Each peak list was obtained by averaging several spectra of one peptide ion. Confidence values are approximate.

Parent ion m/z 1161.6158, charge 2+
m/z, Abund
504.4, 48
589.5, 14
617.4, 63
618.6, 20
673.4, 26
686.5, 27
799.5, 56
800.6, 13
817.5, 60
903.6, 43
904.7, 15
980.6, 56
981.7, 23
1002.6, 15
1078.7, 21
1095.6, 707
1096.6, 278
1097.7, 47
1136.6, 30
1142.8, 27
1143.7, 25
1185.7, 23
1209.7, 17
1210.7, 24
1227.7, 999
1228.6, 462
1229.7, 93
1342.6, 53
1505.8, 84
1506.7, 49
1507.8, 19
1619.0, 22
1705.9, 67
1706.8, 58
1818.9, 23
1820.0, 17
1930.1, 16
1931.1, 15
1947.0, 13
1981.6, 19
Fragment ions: 673.4 [y5], 903.6 [y7 +TE], 1002.6 [y8 +V], 1227.7 [y10 +PQ], 1342.6 [y11 +D], 1505.8 [y12 +Y], 1619.0 [y13 +I], 1705.9 [y14 +S], 1818.9 [y15 +I], 1947.0 [y16 +Q], 504.4 [b2 +(+304.21)-AQ], 617.4 [b3 +I], 817.5 [b5 +SI], 980.6 [b6 +Y], 1095.6 [b7 +D], 1209.7 [y10-H2O], 1210.7 [y10-NH3], 686.5 [b4-H2O], 799.5 [b5-H2O], 1078.7 [b7-NH3], 589.5 [a3], 904.7 [y7+i], 981.7 [b6+i], 1096.6 [b7+i], 1228.6 [y10+i], 1506.7 [y12+i], 1706.8 [y14+i], 1820.0 [y15+i]
Sequence: (+304.21)-AQISIYDPQVTEEQIQR - almost certain, 99%
Mods: an iTRAQ 8-plex tag on the N-terminus; Cleavages seen: 10 of 16; Protein: UDP-glucose 6-dehydrogenase 4 (UGD4, Q9FM01); Protein positions: 358-374; Organism: Arabidopsis thaliana; Stretches of unproven order: P8-Q9, T11-E12, E13-R17

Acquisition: The biological source of the sample is Arabidopsis thaliana. The fragmentation method was CID. Expect fragment mass errors of up to 0.5 m/z.